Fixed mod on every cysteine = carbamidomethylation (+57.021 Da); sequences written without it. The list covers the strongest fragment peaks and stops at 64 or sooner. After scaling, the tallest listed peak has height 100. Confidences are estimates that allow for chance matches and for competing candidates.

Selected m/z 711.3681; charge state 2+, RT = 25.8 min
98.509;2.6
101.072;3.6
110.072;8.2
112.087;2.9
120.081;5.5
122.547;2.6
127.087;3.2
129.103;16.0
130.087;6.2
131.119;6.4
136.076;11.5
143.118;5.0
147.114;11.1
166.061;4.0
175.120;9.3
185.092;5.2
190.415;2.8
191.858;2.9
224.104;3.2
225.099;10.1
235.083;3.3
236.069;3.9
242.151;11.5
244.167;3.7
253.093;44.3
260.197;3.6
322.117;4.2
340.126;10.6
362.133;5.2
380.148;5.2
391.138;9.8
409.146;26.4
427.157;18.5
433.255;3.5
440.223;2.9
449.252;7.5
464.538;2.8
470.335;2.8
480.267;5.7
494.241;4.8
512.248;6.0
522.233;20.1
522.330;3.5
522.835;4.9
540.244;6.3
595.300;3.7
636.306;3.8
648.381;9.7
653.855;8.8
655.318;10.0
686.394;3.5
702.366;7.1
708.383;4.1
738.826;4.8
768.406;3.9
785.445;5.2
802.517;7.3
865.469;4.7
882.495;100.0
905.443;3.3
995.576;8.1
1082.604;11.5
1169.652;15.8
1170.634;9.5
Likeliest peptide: DHSSIPHGGFVLR
Confidence: 99%
Modified residues: none
Calculated monoisotopic mass: 1420.7211 Da
Mass error: +0.4 ppm
Precursor neutral mass: 1420.722 Da
Order not shown by the fragments: G8-L12
Annotated peaks:
| m/z | ion |
|---|---|
| 110.072 | H immonium |
| 112.087 | R-NH3 immonium |
| 120.081 | F immonium |
| 175.120 | y1 |
| 225.099 | a2 |
| 235.083 | b2-H2O |
| 253.093 | b2 |
| 322.117 | b3-H2O |
| 340.126 | b3 |
| 409.146 | b4-H2O |
| 427.157 | b4 |
| 512.248 | a5 |
| 522.233 | b5-H2O |
| 540.244 | b5 |
| 595.300 | internal PHGGFV |
| 648.381 | y6 |
| 653.855 | y12^2+ |
| 702.366 | parent-H2O^2+ |
| 768.406 | y7-NH3 |
| 785.445 | y7 |
| 865.469 | y8-NH3 |
| 882.495 | y8 |
| 995.576 | y9 |
| 1082.604 | y10 |
| 1169.652 | y11 |

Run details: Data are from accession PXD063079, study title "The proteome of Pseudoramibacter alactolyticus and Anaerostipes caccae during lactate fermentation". Species listed for the study: Anaerostipes caccae and Pseudoramibacter alactolyticus. The sample: material: cells; time: mid-exponential phase. Digested with trypsin. Fragmentation: HCD; instrument: Q Exactive.